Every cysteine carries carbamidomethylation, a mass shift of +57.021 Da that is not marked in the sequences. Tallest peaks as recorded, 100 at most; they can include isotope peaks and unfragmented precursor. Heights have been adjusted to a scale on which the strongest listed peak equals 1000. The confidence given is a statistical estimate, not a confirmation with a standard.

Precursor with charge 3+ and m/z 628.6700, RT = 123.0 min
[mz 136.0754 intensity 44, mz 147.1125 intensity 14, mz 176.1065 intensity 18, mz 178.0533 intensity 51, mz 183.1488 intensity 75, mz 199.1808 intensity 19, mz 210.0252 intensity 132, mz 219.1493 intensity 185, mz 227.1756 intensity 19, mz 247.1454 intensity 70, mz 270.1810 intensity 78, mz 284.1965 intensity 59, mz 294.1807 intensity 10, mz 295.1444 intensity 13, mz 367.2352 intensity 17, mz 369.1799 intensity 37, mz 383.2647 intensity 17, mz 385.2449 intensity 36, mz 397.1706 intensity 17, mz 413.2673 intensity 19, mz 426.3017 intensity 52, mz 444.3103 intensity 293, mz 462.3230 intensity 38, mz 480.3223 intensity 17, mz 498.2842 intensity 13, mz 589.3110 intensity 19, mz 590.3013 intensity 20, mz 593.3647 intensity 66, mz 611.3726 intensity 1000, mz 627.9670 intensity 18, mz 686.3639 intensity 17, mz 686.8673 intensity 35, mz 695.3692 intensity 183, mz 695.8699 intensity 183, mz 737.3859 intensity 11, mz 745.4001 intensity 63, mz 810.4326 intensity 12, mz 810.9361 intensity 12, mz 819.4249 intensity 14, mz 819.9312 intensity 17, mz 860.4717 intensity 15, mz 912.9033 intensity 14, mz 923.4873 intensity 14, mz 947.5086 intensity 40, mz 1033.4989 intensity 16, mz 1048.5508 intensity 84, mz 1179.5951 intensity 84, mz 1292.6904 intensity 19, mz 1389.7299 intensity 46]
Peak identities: 147.1125 y1+ +K | 860.4717 y7+ | 947.5086 y8+ +S | 1048.5508 y9+ +T | 1179.5951 y10+ +M | 590.3013 y10++ | 1292.6904 y11+ +L | 1389.7299 y12+ +P | 695.3692 y12++ | 819.4249 y14++ +FT | 247.1454 b2+ +VF | 686.3639 y12-H2O++ | 686.8673 y12-NH3++ | 737.3859 y13-NH3++ | 810.4326 y14-H2O++ | 219.1493 a2+ | 695.8699 y12++ M+1 | 810.9361 y14-H2O++ M+1 | 819.9312 y14++ M+1
Call: VFFTPLMTSEELDKVK, probability 90%
Monoisotopic mass: 1882.9750 Da; Precursor mass error: +7.0 ppm; Matched intensity: 32%; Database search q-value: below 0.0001

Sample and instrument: The sample originates from Caenorhabditis elegans. Digestion: trypsin. The instrument used was Q Exactive.